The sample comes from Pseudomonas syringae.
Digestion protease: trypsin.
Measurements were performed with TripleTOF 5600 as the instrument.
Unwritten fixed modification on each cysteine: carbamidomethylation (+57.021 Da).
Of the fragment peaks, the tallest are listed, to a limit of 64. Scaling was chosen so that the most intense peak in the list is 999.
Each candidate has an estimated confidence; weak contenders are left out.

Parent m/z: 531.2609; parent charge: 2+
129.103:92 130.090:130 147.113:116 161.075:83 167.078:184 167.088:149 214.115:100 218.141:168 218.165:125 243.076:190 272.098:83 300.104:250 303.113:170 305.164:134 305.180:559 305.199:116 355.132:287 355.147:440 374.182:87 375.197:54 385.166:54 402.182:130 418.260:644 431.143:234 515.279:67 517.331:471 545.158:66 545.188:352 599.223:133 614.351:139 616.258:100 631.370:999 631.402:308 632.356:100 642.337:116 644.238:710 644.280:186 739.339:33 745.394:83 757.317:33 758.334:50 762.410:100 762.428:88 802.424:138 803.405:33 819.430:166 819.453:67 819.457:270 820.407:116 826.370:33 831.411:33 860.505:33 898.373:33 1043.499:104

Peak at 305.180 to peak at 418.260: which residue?
Gap 113.080: leucine or isoleucine (L/I), residue mass 113.084.

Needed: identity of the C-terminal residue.
Lysine, K.

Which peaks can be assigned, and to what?
ion	m/z
y1 +K	147.113
y3 +SA	305.180
y4 +I	418.260
y5 +V	517.331
y6 +N	631.370
y7 +M	762.410
y8 +G	819.430
b2 +(-17.03)-QM	243.076
b3 +G	300.104
b4 +M	431.143
b5 +N	545.188
b6 +V	644.238
y1-H2O	129.103
y6-NH3	614.351
y7-NH3	745.394
y8-NH3	802.424
b7-H2O	739.339
b8-H2O	826.370
b9-NH3	898.373
a6	616.258

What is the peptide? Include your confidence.
1. (-17.03)-QMGMNVISAK	0.99

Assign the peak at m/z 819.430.
Peak at m/z 819.430, assigned y8: the last 8 residues (GMNVISAK), charge 1+.

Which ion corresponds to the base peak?
Ion y6 is the peak at m/z 631.370: the last 6 residues (NVISAK), charge 1+.

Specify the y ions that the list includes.
y1, y3, y4, y5, y6, y7 and y8.